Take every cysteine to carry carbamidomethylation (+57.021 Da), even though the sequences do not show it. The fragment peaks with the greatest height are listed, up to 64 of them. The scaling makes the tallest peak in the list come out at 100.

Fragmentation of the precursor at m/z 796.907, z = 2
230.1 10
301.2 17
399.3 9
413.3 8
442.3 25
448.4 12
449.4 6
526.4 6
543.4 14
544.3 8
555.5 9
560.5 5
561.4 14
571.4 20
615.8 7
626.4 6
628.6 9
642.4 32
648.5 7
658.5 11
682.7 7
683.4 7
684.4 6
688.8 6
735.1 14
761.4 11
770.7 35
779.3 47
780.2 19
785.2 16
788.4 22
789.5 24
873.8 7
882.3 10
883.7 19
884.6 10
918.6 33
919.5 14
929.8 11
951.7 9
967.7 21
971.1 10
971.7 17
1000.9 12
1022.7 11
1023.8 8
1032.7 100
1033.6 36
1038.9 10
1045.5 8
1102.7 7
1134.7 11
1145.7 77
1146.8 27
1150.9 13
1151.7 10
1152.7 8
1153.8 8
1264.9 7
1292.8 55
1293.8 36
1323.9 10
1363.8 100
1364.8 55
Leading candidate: TQAFLNEFAESLSK(+8) 99%
Modified residues: a heavy SILAC label on K14 | Formula: C65[13C]6H109N15[15N]2O24 | Explained intensity: 62% | Bonds covered: 9 of 13 | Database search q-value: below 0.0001 | Neutral mass: 1591.799 Da | Residues the ladder does not order: T1-Q2, S11-K14
Peak labels:
- 1363.8: y12
- 1032.7: y9
- 1145.7: y10
- 1364.8: y12 isotope
- 1292.8: y11
- 1293.8: y11 isotope
- 1033.6: y9 isotope
- 918.6: y8
- 642.4: y6
- 1146.8: y10 isotope
- 442.3: y4
- 789.5: y7
- 571.4: y5
- 301.2: b3
- 919.5: y8 isotope
- 543.4: b5-H2O
- 561.4: b5
- 448.4: b4
- 658.5: b6-NH3
- 1022.7: b9
- 1134.7: b10-NH3
- 230.1: b2
- 951.7: b8
- 1023.8: b9 isotope
- 682.7: y12++

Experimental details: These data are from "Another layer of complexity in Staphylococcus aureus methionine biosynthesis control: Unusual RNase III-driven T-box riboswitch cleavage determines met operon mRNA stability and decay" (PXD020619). Biological source: Staphylococcus aureus subsp. aureus str. Newman. Proteolysis was carried out with trypsin. The fragment scans are low resolution (about ±0.5 m/z).